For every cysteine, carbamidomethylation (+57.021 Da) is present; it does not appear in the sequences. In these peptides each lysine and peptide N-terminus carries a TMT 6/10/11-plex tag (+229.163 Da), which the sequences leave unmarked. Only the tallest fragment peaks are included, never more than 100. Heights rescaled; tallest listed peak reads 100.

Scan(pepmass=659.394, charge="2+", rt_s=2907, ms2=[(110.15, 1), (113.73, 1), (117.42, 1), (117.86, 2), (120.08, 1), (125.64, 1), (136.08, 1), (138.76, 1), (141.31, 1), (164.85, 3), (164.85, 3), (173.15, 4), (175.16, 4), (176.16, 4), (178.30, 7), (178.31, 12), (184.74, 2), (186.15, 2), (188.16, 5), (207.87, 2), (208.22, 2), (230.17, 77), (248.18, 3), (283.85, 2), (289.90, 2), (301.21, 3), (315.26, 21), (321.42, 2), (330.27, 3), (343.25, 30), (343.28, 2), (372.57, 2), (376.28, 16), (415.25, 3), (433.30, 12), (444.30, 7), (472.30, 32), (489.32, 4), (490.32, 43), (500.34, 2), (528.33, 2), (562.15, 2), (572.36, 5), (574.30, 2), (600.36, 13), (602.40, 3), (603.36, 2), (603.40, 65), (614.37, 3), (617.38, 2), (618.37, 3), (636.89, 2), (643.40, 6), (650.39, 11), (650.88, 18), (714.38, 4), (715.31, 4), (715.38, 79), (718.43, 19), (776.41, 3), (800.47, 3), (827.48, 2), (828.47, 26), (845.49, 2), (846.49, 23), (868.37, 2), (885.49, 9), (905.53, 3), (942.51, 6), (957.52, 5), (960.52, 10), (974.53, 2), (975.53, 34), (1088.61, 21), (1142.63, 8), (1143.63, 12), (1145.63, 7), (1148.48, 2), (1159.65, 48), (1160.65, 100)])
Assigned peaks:
| m/z | ion |
|---|---|
| 376.28 | y1 +K |
| 433.30 | y2 +G |
| 490.32 | y3 +G |
| 603.40 | y4 +I |
| 718.43 | y5 +D |
| 846.49 | y6 +Q |
| 975.53 | y7 +E |
| 343.25 | b1 +L |
| 472.30 | b2 +E |
| 600.36 | b3 +Q |
| 715.38 | b4 +D |
| 828.47 | b5 +I |
| 885.49 | b6 +G |
| 942.51 | b7 +G |
| 957.52 | y7-18 |
| 315.26 | a1 |
| 444.30 | a2 |
| 572.36 | a3 |
| 800.47 | a5 |
| 650.39 | parent-18^2 |
| 650.88 | parent-17^2 |
| 230.17 | intact tag |
Top candidate: LEQDIGGK - high, 99%
PTMs: only the fixed ones; Chemical formula: C52[13C]8H102N12[15N]2O18; Share of listed intensity explained: 62%; Cleavages seen: 7 of 7; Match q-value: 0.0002; Observed mass: 1316.773 Da; Residues the ladder does not order: none

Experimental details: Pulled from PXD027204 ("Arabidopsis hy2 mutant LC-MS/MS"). organism=Arabidopsis thaliana. Recorded for this sample: strain: Col-4; material: seedlings; genotype: wild type; medium: half-strength Murashige and Skoog, 1% sucrose, agar; fraction: 5. Proteolysis was carried out with trypsin. Measured on Orbitrap Fusion Lumos (HCD).